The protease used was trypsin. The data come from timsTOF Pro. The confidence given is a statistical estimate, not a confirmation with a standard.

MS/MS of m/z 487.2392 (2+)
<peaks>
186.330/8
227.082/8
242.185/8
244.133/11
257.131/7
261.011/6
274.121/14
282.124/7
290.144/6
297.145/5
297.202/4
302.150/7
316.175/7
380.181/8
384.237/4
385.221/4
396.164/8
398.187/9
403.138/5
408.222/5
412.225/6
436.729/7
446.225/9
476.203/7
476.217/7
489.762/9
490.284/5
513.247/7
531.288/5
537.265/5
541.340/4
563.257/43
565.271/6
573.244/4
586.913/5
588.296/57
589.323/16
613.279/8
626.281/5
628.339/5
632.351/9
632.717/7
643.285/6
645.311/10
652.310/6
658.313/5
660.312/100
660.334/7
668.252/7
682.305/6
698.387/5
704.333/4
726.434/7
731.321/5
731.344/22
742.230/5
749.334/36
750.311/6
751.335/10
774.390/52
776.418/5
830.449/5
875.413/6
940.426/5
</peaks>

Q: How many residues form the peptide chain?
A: A total of 8 residues.

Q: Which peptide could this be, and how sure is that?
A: ELAPSWDR 99%

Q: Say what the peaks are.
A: 290.144 y_2, 476.217 y_3, 563.257 y_4, 643.285 y_5-NH3, 660.312 y_5, 731.344 y_6

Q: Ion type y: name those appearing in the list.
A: y2, y3, y4, y5 and y6.

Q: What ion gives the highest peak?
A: m/z 660.312 is identified as y_5, representing the last 5 residues (PSWDR), charge 1+.

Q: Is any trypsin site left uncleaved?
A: Zero.

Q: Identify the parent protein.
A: Acylamino-acid-releasing enzyme (CCNA_02065, A0A0H3C9P9), residues 335 to 342.